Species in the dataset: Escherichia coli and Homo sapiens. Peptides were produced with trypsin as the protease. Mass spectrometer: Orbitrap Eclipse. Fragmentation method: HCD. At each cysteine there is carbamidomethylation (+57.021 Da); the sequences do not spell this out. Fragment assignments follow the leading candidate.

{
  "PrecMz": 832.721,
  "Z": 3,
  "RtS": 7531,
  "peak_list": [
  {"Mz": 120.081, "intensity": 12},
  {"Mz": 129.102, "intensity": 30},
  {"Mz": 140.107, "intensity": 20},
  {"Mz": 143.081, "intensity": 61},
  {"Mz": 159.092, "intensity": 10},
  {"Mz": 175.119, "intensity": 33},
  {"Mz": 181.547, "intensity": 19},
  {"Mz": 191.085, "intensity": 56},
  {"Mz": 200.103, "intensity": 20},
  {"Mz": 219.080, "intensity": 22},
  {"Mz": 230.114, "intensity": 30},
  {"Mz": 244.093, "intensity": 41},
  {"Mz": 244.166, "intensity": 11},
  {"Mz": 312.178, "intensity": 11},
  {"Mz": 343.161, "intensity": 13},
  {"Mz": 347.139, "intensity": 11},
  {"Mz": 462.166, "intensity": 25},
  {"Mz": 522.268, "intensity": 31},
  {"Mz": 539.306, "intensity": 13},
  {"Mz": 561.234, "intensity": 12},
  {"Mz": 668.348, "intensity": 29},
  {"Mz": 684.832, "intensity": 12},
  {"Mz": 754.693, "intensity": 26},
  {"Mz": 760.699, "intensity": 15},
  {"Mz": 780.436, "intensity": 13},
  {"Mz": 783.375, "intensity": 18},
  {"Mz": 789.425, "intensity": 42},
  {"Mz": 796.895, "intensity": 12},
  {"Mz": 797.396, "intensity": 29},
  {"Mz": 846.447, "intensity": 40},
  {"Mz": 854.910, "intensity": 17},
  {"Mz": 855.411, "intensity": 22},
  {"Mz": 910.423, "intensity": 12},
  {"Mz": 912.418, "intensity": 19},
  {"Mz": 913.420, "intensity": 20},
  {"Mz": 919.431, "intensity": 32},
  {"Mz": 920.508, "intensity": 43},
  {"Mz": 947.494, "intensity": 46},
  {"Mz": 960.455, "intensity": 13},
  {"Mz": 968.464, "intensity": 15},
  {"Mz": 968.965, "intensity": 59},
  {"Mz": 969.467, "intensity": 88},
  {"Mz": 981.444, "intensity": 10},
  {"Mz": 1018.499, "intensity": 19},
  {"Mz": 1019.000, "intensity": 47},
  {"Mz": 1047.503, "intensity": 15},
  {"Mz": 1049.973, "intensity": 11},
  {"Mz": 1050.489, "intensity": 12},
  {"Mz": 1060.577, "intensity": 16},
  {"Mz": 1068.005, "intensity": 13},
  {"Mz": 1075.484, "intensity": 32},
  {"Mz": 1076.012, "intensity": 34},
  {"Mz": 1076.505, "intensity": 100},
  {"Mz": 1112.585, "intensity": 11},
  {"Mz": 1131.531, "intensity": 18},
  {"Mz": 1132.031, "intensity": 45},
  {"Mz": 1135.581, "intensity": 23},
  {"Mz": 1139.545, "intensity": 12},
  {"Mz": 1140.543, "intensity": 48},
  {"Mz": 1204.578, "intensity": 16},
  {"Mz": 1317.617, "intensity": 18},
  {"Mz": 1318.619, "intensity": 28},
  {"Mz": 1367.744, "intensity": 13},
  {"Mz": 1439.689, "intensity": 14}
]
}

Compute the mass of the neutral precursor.
2495.141 Da, from (m/z − 1.00728) × 3.

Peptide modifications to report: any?
No.

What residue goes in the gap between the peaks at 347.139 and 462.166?
Between the peaks lies a gap of 115.027, matching aspartate (D), for which the residue mass is 115.027.

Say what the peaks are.
| m/z | ion |
|---|---|
| 175.119 | y1 |
| 312.178 | y2 |
| 539.306 | y4 |
| 668.348 | y5 |
| 783.375 | y6 |
| 912.418 | y7 |
| 1075.484 | y8 |
| 1317.617 | y10 |
| 796.895 | y12++ |
| 968.464 | y15++ |
| 1139.545 | y18++ |
| 219.080 | b2 |
| 347.139 | b3 |
| 462.166 | b4 |
| 561.234 | b5 |
| 910.423 | y14-NH3++ |
| 191.085 | a2 |
| 343.161 | internal QDV |
| 120.081 | imm. F |
| 913.420 | y7 isotope |
| 1318.619 | y10 isotope |

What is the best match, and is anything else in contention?
SMQDVVEDFKNKYEDEINHR
Conf.: 0.99
Could also be: none close

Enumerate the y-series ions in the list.
y1, y2, y4, y5, y6, y7, y8, y10, y12, y15 and y18.

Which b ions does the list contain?
b2, b3, b4 and b5.